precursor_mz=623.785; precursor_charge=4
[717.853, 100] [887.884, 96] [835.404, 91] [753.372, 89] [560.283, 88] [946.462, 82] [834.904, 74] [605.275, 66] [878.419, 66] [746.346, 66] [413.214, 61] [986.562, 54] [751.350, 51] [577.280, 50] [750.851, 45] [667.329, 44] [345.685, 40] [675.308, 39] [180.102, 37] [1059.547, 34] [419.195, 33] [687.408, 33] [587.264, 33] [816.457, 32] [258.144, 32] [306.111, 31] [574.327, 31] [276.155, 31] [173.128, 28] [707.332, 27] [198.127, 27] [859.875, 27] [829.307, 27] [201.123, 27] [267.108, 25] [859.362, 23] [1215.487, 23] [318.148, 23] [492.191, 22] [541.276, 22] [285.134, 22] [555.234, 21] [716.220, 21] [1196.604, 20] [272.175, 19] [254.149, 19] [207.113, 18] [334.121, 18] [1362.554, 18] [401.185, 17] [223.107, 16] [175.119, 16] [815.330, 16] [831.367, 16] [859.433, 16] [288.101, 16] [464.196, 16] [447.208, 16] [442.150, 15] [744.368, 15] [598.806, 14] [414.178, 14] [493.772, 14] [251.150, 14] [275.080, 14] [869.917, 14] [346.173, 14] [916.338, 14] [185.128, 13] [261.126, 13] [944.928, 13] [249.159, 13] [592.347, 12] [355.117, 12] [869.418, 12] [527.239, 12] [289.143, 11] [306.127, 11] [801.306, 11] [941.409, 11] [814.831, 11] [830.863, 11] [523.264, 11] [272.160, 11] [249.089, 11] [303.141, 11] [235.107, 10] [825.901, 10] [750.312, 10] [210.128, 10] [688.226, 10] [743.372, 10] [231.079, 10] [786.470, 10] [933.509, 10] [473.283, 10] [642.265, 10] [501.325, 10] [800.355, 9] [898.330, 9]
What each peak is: y2 (276.155), y3 (413.214), y3^2+ (207.113), y4 (560.283), y5 (675.308), y6 (746.346), y7 (859.433), y8 (946.462), y9 (1059.547), y10 (1196.604), y10^2+ (598.806), y12^2+ (707.332), y13^2+ (750.851), y14^2+ (830.863), y16^2+ (887.884), b3 (272.160), b4 (419.195), b5 (605.275), y2-H2O (258.144), b3-H2O (254.149), b4-H2O (401.185), b5-CH4SO (541.276), b5-H2O (587.264), a5 (577.280), internal-GGC(cam) (275.080), internal-GTM(ox)-H2O (288.101), internal-GTM(ox) (306.111), internal-GC(cam)H (355.117), internal-FHE (414.178), internal-SGC(cam)H (442.150), internal-M(ox)WL (447.208), internal-GTM(ox)W (492.191), y13^2+ 13C (751.350), y14^2+ 13C (831.367)
Proposed peptide: IGTM(ox)WLGGC(cam)SGC(cam)HLSIADFHEK
Confidence in the match: 0.99
Calculated monoisotopic mass: 2491.1083 Da | Explained intensity: 43% | Backbone bonds with an ion: 16 of 21 | Observed mass: 2491.111 Da | Stretches of unproven order: I1-T3, G11-C12, E21-K22

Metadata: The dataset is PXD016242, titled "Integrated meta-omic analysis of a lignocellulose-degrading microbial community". Experimental condition: organism: SEM1b microbial consortium (Ruminiclostridium thermocellum, Coprothermobacter proteolyticus, Methanothermobacter thermautotrophicus and others); material: cells from culture; medium: spruce cellulose medium; time: 13 h. The protein sample was treated with trypsin for digestion. Instrument: Q Exactive (fragmentation by HCD).